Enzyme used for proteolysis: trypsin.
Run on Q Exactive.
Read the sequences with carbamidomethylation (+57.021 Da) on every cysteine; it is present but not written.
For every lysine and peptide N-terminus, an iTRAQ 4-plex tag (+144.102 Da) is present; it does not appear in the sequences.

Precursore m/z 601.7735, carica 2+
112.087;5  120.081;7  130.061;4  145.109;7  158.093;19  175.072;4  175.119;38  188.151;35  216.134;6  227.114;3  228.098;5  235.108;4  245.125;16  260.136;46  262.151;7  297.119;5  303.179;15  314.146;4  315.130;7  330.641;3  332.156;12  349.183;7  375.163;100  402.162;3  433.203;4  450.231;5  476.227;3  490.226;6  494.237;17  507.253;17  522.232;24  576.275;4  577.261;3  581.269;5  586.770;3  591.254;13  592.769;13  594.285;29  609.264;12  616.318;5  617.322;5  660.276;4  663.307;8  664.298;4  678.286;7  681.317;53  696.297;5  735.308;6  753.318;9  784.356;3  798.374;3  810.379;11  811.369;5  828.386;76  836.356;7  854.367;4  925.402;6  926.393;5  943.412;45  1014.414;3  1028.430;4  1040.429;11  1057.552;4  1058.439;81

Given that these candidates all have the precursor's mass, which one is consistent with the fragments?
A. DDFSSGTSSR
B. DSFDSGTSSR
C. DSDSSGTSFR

A, DDFSSGTSSR.

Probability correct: 99%
Assignments:
- y1, 175.119
- y2, 262.151
- y3, 349.183
- y4, 450.231
- y5, 507.253
- y6, 594.285
- y7, 681.317
- y8, 828.386
- y9, 943.412
- b1, 260.136
- b2, 375.163
- b3, 522.232
- b4, 609.264
- b5, 696.297
- b6, 753.318
- b7, 854.367
- b9, 1028.430
- y1-NH3, 158.093
- y2-NH3, 245.125
- y3-NH3, 332.156
- y4-NH3, 433.203
- y5-NH3, 490.226
- y6-H2O, 576.275
- y6-NH3, 577.261
- y7-H2O, 663.307
- y8-H2O, 810.379
- y9-H2O, 925.402
- y9-NH3, 926.393
- b4-H2O, 591.254
- b5-H2O, 678.286
- b6-H2O, 735.308
- b7-H2O, 836.356
- a3, 494.237
- a4, 581.269
- prec-H2O²⁺, 592.769
- int(SS), 175.072
- int(FS), 235.108
- Imm-R-NH3, 112.087
- Imm-F, 120.081
- intact tag, 145.109